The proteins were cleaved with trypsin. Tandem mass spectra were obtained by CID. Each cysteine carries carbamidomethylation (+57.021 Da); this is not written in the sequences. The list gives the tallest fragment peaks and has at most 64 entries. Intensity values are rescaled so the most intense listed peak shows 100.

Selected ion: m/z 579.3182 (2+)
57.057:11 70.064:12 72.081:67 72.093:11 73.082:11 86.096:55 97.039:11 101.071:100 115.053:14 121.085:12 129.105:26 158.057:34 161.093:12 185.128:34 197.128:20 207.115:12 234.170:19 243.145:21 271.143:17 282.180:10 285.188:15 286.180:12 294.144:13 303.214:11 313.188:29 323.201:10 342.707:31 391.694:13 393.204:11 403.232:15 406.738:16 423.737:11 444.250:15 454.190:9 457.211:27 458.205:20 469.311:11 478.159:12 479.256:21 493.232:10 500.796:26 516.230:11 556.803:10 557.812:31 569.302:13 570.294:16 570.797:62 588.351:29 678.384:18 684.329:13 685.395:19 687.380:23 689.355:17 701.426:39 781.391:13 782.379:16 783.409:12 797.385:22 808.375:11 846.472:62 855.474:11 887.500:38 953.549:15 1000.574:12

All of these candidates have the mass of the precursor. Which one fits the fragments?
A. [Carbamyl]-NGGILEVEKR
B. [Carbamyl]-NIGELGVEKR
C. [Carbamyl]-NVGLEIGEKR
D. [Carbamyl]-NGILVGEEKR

It is B, [Carbamyl]-NIGELGVEKR.

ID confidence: probable, 85%
Matched peaks: 72.081: imm V, 86.096: imm L/I, 158.057: b1+, 243.145: a2+, 271.143: b2+, 303.214: y2+, 342.707: y6-NH3++, 406.738: y7-H2O++, 444.250: y8++, 457.211: b4+, 500.796: y9++, 570.294: b5+, 570.797: precursor-NH3++, 588.351: y5+, 701.426: y6+, 887.500: y8+, 1000.574: y9+